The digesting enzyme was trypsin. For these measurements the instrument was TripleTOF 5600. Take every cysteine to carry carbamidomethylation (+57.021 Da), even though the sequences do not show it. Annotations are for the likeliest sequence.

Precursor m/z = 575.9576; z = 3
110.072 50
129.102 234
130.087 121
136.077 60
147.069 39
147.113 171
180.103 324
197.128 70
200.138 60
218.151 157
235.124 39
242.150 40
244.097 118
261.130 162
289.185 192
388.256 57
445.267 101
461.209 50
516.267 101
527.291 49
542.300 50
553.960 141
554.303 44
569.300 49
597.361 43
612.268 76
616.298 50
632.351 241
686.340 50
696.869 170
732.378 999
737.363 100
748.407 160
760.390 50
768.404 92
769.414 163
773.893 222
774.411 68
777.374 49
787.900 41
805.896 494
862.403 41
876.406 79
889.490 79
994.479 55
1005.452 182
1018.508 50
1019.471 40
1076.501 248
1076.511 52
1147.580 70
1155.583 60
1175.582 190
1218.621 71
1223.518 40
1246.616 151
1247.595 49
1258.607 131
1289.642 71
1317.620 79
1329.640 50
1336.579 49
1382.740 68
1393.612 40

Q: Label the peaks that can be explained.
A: 147.113 y1+ +K; 218.151 y2+ +A; 289.185 y3+ +A; 388.256 y4+ +V; 994.479 y9+; 632.351 y11++ +IR; 696.869 y12++ +E; 732.378 b6+; 129.102 y1-H2O+; 130.087 y1-NH3+; 200.138 y2-H2O+; 242.150 VAA internal; 136.077 Imm-Y

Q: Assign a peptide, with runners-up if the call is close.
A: VM(+15.99)SEIREQYEGVAAK
Chance of being right: 99%
Other candidates: n/a

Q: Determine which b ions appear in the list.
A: b6.

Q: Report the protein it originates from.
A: Keratin 15 (LOC109051528, A0A8C2KGD9), residues 281 to 295; number of other genes with the same peptide: 1.

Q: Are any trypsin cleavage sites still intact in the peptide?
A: n = 1; after R6.